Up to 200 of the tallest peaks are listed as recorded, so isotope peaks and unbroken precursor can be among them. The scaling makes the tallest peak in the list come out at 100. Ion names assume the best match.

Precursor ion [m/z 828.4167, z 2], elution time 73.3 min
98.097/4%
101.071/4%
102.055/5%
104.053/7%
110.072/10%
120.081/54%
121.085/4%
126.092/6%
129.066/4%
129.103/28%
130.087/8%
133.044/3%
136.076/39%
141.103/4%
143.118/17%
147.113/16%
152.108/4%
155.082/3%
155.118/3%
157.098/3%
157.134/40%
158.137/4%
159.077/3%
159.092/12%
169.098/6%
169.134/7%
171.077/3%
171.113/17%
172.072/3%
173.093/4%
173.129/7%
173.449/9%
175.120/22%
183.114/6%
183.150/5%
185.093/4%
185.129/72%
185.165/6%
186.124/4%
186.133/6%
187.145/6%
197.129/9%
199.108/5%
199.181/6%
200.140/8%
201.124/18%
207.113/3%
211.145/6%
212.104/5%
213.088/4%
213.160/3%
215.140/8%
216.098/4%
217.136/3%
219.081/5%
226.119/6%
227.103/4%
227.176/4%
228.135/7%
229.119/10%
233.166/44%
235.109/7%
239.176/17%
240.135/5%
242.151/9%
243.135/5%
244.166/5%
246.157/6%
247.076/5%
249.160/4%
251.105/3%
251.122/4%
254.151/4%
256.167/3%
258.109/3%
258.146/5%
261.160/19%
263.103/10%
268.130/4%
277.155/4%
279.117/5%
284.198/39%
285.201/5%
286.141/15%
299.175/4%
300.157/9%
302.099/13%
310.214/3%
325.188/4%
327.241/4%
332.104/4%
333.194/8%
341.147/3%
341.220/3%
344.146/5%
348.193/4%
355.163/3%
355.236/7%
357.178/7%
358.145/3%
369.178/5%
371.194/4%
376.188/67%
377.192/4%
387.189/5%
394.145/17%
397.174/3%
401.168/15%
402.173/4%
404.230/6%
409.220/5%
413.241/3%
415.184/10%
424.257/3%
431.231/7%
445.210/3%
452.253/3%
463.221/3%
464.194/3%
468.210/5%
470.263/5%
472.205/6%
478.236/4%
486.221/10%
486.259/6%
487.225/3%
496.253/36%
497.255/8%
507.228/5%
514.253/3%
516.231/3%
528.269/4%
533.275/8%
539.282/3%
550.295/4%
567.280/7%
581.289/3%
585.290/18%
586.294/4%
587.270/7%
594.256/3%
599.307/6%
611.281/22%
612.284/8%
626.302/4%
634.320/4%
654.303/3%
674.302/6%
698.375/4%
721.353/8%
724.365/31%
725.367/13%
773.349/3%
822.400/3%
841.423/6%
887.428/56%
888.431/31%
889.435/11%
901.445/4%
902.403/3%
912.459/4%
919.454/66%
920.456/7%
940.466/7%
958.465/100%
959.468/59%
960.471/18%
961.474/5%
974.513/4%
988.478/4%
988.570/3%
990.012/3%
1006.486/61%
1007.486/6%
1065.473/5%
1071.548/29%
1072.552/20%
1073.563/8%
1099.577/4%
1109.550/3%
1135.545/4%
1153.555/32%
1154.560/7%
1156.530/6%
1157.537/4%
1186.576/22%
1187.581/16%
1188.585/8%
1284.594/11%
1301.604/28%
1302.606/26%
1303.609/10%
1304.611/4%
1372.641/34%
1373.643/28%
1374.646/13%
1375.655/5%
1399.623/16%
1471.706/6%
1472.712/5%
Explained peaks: 175.120: y1 +R, 246.157: y2 +A, 409.220: y3 +Y, 496.253: y4 +S, 611.281: y5 +D, 724.365: y6 +L, 887.428: y7 +Y, 958.465: y8 +A, 1071.548: y9 +I, 1186.576: y10 +D, 1301.604: y11 +D, 1372.641: y12 +A, 1471.706: y13 +V, 185.129: b2 +LA, 284.198: b3 +V, 355.236: b4 +A, 470.263: b5 +D, 585.290: b6 +D, 698.375: b7 +I, 594.256: y5-NH3, 452.253: b5-H2O, 567.280: b6-H2O, 157.134: a2, 327.241: a4, 143.118: internal AV-CO, 171.113: internal AV, 201.124: internal DI-CO, 207.113: internal AY-CO, 229.119: internal DI, 235.109: internal AY, 242.151: internal AVA, 249.160: internal YL-CO, 251.105: internal SY, 277.155: internal YL, 286.141: internal VAD, 300.157: internal DIA, 302.099: internal ADD, 344.146: internal DDI, 348.193: internal IAY, 357.178: internal AVAD, 401.168: internal VADD, 415.184: internal ADDI, 463.221: internal DIAY, 136.076: immonium Y, 158.137: a2 isotope, 186.133: b2 isotope, 285.201: b3 isotope, 402.173: internal VADD isotope, 497.255: y4 isotope, 586.294: b6 isotope, 612.284: y5 isotope, 725.367: y6 isotope, 888.431: y7 isotope, 889.435: y7 2nd isotope, 959.468: y8 isotope, 960.471: y8 2nd isotope, 961.474: y8 3rd isotope, 1072.552: y9 isotope, 1073.563: y9 2nd isotope, 1187.581: y10 isotope, 1188.585: y10 2nd isotope, 1302.606: y11 isotope, 1303.609: y11 2nd isotope, 1304.611: y11 3rd isotope, 1373.643: y12 isotope, 1374.646: y12 2nd isotope, 1375.655: y12 3rd isotope, 1472.712: y13 isotope
Best candidate: LAVADDIAYLDSYAR
Certainty: confident
Next best: nothing close
Molecular formula: C74H114N18O25; Theoretical neutral mass: 1654.8203 Da; Mass error: -0.8 ppm; Matched intensity: 52%; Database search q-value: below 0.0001; Neutral mass: 1654.819 Da; Order not shown by the fragments: L1-A2

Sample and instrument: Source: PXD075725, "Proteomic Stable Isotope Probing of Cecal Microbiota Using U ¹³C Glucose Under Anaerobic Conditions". Proteins extracted from anaerobic cultures, FASP trypsin digestion (30 kDa filters), desalted; 1 µg peptides on XSelect CSH C18 nanoLC, 90 min gradient, Orbitrap Fusion DDA, HCD MS2 at 30,000 resolution, 5 m/z isolation window. Sample conditions: organism: mouse cecal microbiota; treatment: 100% U-13C glucose labelling; medium: deoxygenated M9 medium with 0.3 g/L sodium thioglycolate; setting: anaerobic incubation. The enzyme used for digestion was trypsin. Peptides were fragmented with HCD and the spectra were recorded on Orbitrap Fusion Lumos.